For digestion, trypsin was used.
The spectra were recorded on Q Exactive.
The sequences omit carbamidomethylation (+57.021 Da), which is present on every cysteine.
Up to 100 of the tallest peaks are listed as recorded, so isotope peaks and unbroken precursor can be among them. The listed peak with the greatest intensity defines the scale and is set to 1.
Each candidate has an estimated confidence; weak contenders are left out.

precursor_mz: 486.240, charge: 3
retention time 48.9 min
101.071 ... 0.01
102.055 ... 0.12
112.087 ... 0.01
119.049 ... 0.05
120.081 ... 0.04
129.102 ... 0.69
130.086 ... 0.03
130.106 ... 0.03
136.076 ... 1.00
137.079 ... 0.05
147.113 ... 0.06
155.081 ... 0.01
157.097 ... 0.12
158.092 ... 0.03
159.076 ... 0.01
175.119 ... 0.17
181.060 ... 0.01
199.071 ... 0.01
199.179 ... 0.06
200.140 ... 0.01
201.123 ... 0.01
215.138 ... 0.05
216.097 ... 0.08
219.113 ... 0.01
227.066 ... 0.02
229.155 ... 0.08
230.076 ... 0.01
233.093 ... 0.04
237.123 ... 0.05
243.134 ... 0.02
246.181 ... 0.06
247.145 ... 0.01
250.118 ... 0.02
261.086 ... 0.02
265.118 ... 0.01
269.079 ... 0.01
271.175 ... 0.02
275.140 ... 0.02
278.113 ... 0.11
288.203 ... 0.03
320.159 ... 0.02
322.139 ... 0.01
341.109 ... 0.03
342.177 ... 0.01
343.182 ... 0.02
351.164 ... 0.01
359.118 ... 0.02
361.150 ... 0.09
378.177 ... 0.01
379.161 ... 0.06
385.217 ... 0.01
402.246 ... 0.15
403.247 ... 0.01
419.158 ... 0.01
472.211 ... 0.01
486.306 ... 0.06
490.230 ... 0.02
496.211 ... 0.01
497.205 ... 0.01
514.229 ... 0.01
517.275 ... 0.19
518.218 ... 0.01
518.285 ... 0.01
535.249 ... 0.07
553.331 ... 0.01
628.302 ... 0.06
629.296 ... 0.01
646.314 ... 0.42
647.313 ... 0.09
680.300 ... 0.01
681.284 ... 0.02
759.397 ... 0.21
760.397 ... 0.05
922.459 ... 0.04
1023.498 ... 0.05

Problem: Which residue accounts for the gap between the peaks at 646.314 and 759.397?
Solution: The separation is 113.083, consistent with leucine or isoleucine (L/I) at residue mass 113.084.

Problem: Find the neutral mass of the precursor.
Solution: By the relation M = (m/z − 1.00728) × 3, M is 1455.698 Da.

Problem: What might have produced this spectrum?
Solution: GVYNTYIEDNLR
Estimated probability: 99%

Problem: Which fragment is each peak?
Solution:
y(1)+: 175.119
y(2)+: 288.203
y(3)+: 402.246
y(4)+: 517.275
y(5)+: 646.314
y(6)+: 759.397
y(7)+: 922.459
y(8)+: 1023.498
b(2)+: 157.097
b(3)+: 320.159
b(5)+: 535.249
y(1)-NH3+: 158.092
y(2)-NH3+: 271.175
y(3)-NH3+: 385.217
y(5)-H2O+: 628.302
b(5)-NH3+: 518.218
b(6)-H2O+: 680.300
b(6)-NH3+: 681.284
a(2)+: 129.102
int IE-CO: 215.138
int NT: 216.097
int DN: 230.076
int TY-CO: 237.123
int IE: 243.134
int YN-CO: 250.118
int TY: 265.118
int YN: 278.113
int EDN-H2O: 341.109
int EDN: 359.118
int YNT-H2O: 361.150
int YNT: 379.161
immonium E: 102.055
immonium R-NH3: 112.087
immonium Y: 136.076
a(2)+ iso1: 130.106
immonium Y iso1: 137.079
y(3)+ iso1: 403.247
y(5)+ iso1: 647.313
y(6)+ iso1: 760.397